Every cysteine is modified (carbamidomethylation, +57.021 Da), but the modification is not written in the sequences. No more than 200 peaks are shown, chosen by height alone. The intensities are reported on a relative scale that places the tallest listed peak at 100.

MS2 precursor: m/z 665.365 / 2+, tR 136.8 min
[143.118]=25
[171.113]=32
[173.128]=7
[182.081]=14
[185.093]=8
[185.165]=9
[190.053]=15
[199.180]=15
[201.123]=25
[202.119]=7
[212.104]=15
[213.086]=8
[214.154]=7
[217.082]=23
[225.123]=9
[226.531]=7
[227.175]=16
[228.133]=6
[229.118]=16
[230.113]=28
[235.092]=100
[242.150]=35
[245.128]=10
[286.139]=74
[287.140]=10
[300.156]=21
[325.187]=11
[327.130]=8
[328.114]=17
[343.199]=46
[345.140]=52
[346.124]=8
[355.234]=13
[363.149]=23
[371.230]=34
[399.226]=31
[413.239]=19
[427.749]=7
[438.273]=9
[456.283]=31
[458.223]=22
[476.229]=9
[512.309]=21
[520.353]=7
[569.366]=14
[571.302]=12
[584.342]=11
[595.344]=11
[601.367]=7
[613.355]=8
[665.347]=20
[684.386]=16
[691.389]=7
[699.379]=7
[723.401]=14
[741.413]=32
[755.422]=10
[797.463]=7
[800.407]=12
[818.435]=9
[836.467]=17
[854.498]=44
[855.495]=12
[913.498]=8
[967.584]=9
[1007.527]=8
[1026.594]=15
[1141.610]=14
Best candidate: VADILTQLLQTD (confidence 99%)
Modifications: none
Calculated mass: 1328.7187 Da
Precursor neutral mass: 1328.715 Da
Peptide ends: one end was not made by the enzyme
Peak assignments: a2 143.118 | b2 171.113 | int(IL-CO) 199.180 | int(DI-CO) 201.123 | int(TQ-CO) 202.119 | int(TQ-H2O) 212.104 | int(QL-CO) 214.154 | y2-H2O 217.082 | int(IL) 227.175 | int(DI) 229.118 | int(TQ) 230.113 | y2 235.092 | int(QL) 242.150 | b3 286.139 | b3+i 287.140 | int(ADI) 300.156 | int(LTQ-H2O) 325.187 | int(LTQ) 343.199 | y3-H2O 345.140 | y3-NH3 346.124 | int(QLL) 355.234 | y3 363.149 | a4 371.230 | b4 399.226 | int(ADIL) 413.239 | int(ILTQ) 456.283 | y4-H2O 458.223 | y4 476.229 | b5 512.309 | y5-H2O 571.302 | b6-H2O 595.344 | b6 613.355 | b7-H2O 723.401 | b7 741.413 | y7-H2O 800.407 | y7 818.435 | b8 854.498 | b8+i 855.495 | y8-H2O 913.498 | b9 967.584 | y9-H2O 1026.594 | y10-H2O 1141.610

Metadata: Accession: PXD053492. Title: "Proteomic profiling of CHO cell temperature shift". Organism(s): Cricetulus griseus. Sample details: strain: CHO-K1 (monoclonal antibody producing); material: cells; medium: SFM-II; treatment: temperature shift to 31 °C. Digested with trypsin. Peptides were fragmented with HCD and the spectra were recorded on Orbitrap Eclipse.